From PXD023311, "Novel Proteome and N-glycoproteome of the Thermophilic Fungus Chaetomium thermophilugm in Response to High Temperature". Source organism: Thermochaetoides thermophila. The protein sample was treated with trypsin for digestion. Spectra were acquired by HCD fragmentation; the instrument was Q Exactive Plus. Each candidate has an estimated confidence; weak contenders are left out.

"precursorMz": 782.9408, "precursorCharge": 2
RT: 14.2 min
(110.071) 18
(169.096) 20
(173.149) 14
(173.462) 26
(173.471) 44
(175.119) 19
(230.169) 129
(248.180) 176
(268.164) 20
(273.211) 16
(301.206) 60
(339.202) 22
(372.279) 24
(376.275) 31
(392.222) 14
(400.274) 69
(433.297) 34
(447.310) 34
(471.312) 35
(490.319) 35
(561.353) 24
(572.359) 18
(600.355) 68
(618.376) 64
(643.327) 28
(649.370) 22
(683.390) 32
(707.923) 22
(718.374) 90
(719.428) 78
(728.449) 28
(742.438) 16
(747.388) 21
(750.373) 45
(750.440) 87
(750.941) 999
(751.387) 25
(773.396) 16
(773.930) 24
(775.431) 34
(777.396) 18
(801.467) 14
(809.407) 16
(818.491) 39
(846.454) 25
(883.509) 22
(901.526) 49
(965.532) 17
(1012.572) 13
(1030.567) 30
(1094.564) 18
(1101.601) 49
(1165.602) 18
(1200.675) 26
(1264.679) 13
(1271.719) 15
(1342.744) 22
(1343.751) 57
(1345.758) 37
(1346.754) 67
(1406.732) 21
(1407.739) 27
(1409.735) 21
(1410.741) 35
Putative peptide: (tmt)-AVAEM(ox)VTGAGGK(tmt)
Match probability: 0.99
Formula: C61[13C]8H119N15[15N]2O21S
Calculated mass: 1563.8696 Da
Error: -1.6 ppm
Explained intensity: 64%
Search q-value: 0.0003
Source protein: Putative ATP-binding cassette (ABC) transporter protein (CTHT_0046530, G0S9N5)
Protein positions: 154-165
Protein's organism: Chaetomium thermophilum
Ion assignments: 230.169: tag ion, 273.211: a1, 301.206: b1, 372.279: a2, 376.275: y1, 400.274: b2, 433.297: y2, 471.312: b3, 490.319: y3, 561.353: y4, 572.359: a4, 600.355: b4, 618.376: y5, 683.390: b5-CH4SO, 719.428: y6, 747.388: b5, 750.941: precursor-CH4SO++, 773.930: precursor-H2O++, 801.467: y7-NH3, 818.491: y7, 846.454: b6, 883.509: b7-CH4SO, 901.526: y8-CH4SO, 965.532: y8, 1030.567: y9-CH4SO, 1094.564: y9, 1101.601: y10-CH4SO, 1165.602: y10, 1200.675: y11-CH4SO, 1264.679: y11